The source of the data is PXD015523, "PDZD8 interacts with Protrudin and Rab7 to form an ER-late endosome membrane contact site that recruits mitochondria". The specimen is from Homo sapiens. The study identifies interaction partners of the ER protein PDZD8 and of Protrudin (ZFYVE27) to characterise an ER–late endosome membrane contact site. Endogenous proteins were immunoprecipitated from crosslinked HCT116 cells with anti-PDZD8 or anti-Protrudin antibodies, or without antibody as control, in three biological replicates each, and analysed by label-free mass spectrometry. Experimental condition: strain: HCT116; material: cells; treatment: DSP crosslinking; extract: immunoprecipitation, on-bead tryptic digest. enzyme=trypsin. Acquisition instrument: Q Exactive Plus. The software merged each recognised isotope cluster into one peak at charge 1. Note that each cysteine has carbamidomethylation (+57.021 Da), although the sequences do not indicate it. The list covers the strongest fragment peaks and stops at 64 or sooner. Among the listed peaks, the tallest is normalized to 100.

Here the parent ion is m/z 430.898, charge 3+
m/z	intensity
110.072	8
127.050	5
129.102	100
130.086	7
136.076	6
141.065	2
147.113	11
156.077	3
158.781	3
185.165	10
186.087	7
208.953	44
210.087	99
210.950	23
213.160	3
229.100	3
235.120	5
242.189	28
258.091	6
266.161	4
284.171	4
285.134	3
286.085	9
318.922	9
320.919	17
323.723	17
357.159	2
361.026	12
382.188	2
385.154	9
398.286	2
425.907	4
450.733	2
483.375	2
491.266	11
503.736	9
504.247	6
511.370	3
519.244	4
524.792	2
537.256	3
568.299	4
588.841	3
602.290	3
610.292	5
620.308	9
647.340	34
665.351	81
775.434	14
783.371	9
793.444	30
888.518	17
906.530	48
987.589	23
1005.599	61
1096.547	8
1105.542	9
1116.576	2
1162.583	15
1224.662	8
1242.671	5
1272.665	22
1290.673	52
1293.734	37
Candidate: N[Ammonia-loss]GMVLKPHFHK, probability 0.70
Peak labels:
110.072,imm(H)
127.050,a2
129.102,y1-H2O
130.086,y1-NH3
147.113,y1
258.091,a3
266.161,y2-H2O
284.171,y2
286.085,b3
357.159,a4
382.188,PHF internal
385.154,b4
519.244,PHFH internal
568.299,y4
665.351,y5
793.444,y6
906.530,y7
1005.599,y8
1290.673,precursor